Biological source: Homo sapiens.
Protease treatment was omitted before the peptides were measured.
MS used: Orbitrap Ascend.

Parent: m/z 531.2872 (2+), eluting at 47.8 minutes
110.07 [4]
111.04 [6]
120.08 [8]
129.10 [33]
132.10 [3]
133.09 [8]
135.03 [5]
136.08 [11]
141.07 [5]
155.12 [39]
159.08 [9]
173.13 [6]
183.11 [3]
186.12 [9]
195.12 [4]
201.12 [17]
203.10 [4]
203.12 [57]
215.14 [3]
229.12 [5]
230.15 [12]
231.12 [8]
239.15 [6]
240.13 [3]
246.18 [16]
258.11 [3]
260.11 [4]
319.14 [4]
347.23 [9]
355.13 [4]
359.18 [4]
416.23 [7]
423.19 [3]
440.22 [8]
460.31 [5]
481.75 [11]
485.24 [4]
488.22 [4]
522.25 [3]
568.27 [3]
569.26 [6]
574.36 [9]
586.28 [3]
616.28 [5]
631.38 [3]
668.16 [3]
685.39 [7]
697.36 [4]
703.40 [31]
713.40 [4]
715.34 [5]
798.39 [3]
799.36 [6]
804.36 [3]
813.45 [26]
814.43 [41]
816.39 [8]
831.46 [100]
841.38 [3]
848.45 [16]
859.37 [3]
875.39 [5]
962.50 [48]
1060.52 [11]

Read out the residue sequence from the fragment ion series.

Precursor at m/z 531.2872 and 2+, hence neutral mass 1060.560 Da.

Here is the y series, read from the C-terminus and starting from water plus a proton (19.018):
y2 246.18: +227.16 = tentatively K + V, order unknown
y3 347.23: +101.05 = T
y4 460.31: +113.08 = L/I
y5 574.36: +114.05 = N
y6 703.40: +129.04 = E
y7 831.46: +128.06 = Q
y8 962.50: +131.04 = M
From the end of the y ladder to the whole peptide (MH+): 99.07 = V

Series: b; read from: N-terminus; start: a proton (1.007):
b2 231.12: +230.11 = tentatively M + V, order unknown
b3 359.18: +128.06 = Q
b4 488.22: +129.04 = E
b6 715.34: +227.12 = tentatively A + R, or L/I + N, or Q + V, order unknown
b7 816.39: +101.05 = T
How far from the last b ion to MH+ minus water? 227.17 = tentatively K + V, order unknown

That gives VMQENLT[gap 227.16]; these steps do not settle the rest. I and L are not distinguished.

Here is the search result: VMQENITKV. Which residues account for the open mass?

KV weighs 227.163, for the gap of 227.16.
The peptide's calculated mass is 1060.559 Da.

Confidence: almost certain
Fragment matches: a2 at 203.12; internal IT at 215.14; internal TK at 230.15; b2 at 231.12; y2 at 246.18; internal QE at 258.11; internal MQ at 260.11; y3 at 347.23; b3 at 359.18; y7(2+) at 416.23; y4 at 460.31; y8(2+) at 481.75; internal QENI at 485.24; b4 at 488.22; y5 at 574.36; y6-18 at 685.39; y6 at 703.40; b6 at 715.34; b7-17 at 799.36; y7-18 at 813.45; y7-17 at 814.43; b7 at 816.39; y7 at 831.46; y8 at 962.50